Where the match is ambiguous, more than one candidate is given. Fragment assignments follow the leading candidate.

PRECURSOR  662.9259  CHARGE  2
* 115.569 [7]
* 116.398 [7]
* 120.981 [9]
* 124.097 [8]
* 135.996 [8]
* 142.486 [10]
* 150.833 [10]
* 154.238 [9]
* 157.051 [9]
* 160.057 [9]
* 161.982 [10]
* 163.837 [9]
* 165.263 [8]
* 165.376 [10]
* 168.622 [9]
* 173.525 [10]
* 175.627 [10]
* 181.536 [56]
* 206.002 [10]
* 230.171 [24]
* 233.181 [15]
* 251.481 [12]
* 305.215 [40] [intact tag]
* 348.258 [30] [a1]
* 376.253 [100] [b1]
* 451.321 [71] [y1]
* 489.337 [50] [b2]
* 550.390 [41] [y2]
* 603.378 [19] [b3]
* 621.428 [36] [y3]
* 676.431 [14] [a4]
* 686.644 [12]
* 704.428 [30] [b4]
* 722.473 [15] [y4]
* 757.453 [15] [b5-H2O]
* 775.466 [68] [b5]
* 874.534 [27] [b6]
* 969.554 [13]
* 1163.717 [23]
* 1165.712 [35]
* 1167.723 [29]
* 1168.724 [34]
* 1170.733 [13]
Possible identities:
* [+304.2071]-AINTAVK[+304.2071] (confidence 0.99)
Bond coverage: 6 of 6
Residues whose order the peaks leave open: none

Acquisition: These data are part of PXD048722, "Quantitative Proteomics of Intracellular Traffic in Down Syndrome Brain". The sample analysed here came from Mus musculus. Recorded for this sample: strain: Ts65Dn x B6C3F1 offspring; material: cerebral cortex synaptic fraction; extract: Triton-insoluble synaptic fraction. Enzymatic digestion was performed using trypsin. The peptides were measured on Orbitrap Fusion.